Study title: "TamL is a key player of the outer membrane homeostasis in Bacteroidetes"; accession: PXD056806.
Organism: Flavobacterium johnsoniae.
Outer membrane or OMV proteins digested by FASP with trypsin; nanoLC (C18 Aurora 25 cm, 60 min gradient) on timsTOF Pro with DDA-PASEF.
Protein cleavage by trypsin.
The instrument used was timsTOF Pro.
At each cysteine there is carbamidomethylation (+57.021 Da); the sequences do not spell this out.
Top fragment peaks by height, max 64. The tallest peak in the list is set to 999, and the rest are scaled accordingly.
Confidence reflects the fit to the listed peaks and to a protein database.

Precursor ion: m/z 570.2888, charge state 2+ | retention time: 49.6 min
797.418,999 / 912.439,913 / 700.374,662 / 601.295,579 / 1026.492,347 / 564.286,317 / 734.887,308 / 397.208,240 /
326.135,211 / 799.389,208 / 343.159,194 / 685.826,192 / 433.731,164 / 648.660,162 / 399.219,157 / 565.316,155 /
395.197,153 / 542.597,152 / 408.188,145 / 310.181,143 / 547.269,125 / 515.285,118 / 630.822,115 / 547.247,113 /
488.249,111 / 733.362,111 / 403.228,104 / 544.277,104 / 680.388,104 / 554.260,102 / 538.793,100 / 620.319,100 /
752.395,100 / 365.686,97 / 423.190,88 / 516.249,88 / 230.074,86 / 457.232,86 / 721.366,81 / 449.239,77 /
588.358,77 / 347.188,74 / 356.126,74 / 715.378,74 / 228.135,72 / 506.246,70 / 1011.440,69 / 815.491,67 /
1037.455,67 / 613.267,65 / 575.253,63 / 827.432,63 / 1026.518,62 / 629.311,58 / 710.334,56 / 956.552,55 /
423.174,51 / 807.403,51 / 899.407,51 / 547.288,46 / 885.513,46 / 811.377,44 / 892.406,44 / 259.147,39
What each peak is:
310.181 → y2 +YK
397.208 → y3 +S
544.277 → y4 +F
601.295 → y5 +G
700.374 → y6 +V
797.418 → y7 +P
399.219 → y7++
912.439 → y8 +D
1026.492 → y9 +N
228.135 → b2 +LN
343.159 → b3 +D
326.135 → b3-NH3
423.190 → b4-NH3
488.249 → int(PVGFS)
Interpretation: LNDPVGFSYK
Conf.: near certain
PTMs: none
Chemical formula: C53H78N12O16
Calculated monoisotopic mass: 1138.5659 Da
Precursor error: -2.5 ppm
Observed mass: 1138.563 Da